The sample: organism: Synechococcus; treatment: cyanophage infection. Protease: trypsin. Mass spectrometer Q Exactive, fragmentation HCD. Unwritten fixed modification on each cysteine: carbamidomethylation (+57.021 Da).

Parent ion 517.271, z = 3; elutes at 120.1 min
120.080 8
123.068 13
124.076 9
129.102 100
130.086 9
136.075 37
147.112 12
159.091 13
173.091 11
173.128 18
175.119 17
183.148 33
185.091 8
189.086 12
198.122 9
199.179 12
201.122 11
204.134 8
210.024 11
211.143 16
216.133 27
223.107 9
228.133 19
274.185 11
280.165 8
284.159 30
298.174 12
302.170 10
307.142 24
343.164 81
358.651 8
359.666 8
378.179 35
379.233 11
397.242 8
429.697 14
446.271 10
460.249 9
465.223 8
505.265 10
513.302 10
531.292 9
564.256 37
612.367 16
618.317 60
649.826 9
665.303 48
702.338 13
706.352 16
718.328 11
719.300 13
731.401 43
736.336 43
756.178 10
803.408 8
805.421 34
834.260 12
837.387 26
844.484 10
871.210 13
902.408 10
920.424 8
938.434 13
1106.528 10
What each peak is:
147.112 → y_1 +K
307.142 → y_2 +C
378.179 → y_3 +A
564.256 → y_4 +W
665.303 → y_5 +T
736.336 → y_6 +A
837.387 → y_7 +T
938.434 → y_8 +T
216.133 → b_2 +SK
513.302 → b_5 +PIS
612.367 → b_6 +V
129.102 → y_1-H2O
130.086 → y_1-NH3
718.328 → y_6-H2O
359.666 → y_6-H2O^2
920.424 → y_8-H2O
1106.528 → y_10-H2O
198.122 → b_2-H2O
298.174 → b_6-NH3^2
284.159 → int(VTT-H2O)
302.170 → int(VTT)
397.242 → int(PISV)
159.091 → W immonium
Shortlist:
1. SKPISVTTATWACK [toss-up]
2. SKSIPVTTATWACK [toss-up]
More than one sequence is compatible with the scan.
Precursor neutral mass: 1548.791 Da